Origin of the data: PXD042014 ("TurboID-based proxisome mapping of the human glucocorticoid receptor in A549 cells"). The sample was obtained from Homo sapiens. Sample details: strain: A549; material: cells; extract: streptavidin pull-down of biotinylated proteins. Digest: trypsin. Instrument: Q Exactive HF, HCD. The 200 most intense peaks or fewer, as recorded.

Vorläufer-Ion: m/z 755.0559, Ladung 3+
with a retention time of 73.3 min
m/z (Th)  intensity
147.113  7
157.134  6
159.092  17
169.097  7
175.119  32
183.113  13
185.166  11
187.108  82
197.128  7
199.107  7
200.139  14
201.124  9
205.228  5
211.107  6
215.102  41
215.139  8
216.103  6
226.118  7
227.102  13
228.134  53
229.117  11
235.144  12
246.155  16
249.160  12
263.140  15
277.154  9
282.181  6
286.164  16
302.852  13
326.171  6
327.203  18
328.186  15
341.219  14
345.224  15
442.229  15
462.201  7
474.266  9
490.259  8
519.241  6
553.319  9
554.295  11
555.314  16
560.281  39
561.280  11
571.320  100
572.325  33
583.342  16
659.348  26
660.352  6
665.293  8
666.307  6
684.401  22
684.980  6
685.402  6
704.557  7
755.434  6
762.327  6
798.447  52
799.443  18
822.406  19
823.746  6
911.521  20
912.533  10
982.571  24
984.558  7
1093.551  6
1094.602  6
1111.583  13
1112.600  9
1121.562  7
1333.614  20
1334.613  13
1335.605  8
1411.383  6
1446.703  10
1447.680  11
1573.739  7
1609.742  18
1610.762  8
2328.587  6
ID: DVLNLVYLC[+119.0041]EALNLPEVAR
Match confidence: high, 85%
Molecular formula: C99H163N25O31S2
Calculated mass: 2262.1388 Da
Mass error: +3.1 ppm
Cleavages seen: 15 of 18
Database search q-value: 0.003
Protein's organism: Homo sapiens
Neutral mass: 2262.146 Da
Residues whose order the peaks leave open: D1-V2, V6-Y7, C9-E10
Matched peaks: 571.320 [y5+]; 187.108 [a2+]; 228.134 [internal LN]; 798.447 [y7+]; 215.102 [b2+]; 572.325 [y5+ iso1]; 175.119 [y1+]; 982.571 [y9+]; 684.401 [y6+]; 911.521 [y8+]; 1333.614 [y11+]; 799.443 [y7+ iso1]; 327.203 [internal VLN]; 246.155 [y2+]; 286.164 [y5++]; 555.314 [b5+]; 263.140 [internal VY]; 442.229 [b4+]; 328.186 [b3+]; 345.224 [y3+]; 341.219 [internal LNL]; 200.139 [internal LN-CO]; 1334.613 [y11+ iso1]; 227.102 [internal PE]; 249.160 [internal YL-CO]; 235.144 [internal VY-CO]; 229.117 [internal EV]; 554.295 [y5-NH3+]; 1446.703 [y12+]; 201.124 [internal EV-CO]; 277.154 [internal YL]; 474.266 [y4+]; 199.107 [internal PE-CO]; 685.402 [y6+ iso1]; 326.171 [internal PEV]; 211.107 [internal EV-H2O]